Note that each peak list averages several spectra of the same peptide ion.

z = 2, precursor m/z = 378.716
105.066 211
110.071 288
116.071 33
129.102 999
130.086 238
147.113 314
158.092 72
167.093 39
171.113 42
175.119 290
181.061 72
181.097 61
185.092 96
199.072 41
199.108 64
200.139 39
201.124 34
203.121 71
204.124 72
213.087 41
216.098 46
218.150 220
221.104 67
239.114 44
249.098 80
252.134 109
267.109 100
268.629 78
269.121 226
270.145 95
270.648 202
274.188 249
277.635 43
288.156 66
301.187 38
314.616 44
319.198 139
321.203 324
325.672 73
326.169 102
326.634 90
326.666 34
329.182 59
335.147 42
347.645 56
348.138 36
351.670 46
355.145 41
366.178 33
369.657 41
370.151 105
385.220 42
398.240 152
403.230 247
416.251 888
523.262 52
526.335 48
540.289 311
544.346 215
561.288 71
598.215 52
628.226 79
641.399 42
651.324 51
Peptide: DPKPTAK
Chance of being right: 99%
Mods: none
Elemental formula: C33H57N9O11
Bonds covered: 6 of 6
Identified fragments: 129.102: y1-H2O | 130.086: y1-NH3 | 147.113: y1 | 185.092: a2 | 200.139: y2-H2O | 201.124: y2-NH3 | 213.087: b2 | 218.150: y2 | 270.145: b5(2+) | 301.187: y3-H2O | 319.198: y3 | 321.203: y6(2+) | 398.240: y4-H2O | 416.251: y4 | 526.335: y5-H2O | 544.346: y5 | 641.399: y6

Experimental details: The sample is from Escherichia coli. Precursors were fragmented using HCD.